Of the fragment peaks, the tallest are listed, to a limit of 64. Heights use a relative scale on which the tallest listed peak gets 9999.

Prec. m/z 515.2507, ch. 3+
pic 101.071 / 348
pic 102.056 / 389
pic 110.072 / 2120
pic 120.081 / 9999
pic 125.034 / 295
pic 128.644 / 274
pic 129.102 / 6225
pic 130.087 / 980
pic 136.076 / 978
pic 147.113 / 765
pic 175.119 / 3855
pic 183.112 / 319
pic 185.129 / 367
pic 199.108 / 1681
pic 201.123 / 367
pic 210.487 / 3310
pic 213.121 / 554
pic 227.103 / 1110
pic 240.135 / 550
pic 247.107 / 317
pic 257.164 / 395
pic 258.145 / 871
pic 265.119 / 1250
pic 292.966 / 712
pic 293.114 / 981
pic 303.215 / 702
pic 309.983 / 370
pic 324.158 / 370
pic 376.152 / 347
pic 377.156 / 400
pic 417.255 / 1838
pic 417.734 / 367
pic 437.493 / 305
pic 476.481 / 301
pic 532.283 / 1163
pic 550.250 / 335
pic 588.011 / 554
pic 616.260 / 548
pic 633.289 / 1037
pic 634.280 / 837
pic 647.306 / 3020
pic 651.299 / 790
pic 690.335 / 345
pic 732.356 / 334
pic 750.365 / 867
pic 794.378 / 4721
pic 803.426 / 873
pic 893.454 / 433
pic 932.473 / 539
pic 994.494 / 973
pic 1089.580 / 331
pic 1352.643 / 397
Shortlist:
1. KEYETVFDDNKR (99%)
Molecular formula: C67H102N18O24 | Mass error: -0.8 ppm | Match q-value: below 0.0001 | From protein: Aconitate hydratase A (citB, P09339) | Species: Bacillus subtilis | Neutral mass: 1542.730 Da | Order not fixed by the main ion series: K1-E2, Y3-E4
Fragment ions:
- 175.119: y1
- 303.215: y2
- 417.255: y3
- 532.283: y4
- 647.306: y5
- 324.158: y5^2
- 794.378: y6
- 893.454: y7
- 994.494: y8
- 258.145: b2
- 550.250: b4
- 651.299: b5
- 750.365: b6
- 240.135: b2-H2O
- 633.289: b5-H2O
- 732.356: b6-H2O
- 183.112: internal TV-H2O
- 201.123: internal TV
- 265.119: internal EY-CO
- 293.114: internal EY
- 102.056: immonium E
- 120.081: immonium F
- 136.076: immonium Y

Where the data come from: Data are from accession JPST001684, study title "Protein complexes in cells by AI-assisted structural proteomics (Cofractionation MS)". Sample species: Bacillus subtilis subsp. subtilis str. 168. Experimental condition: strain: 168. Proteins were digested with trypsin. MS used: Q Exactive.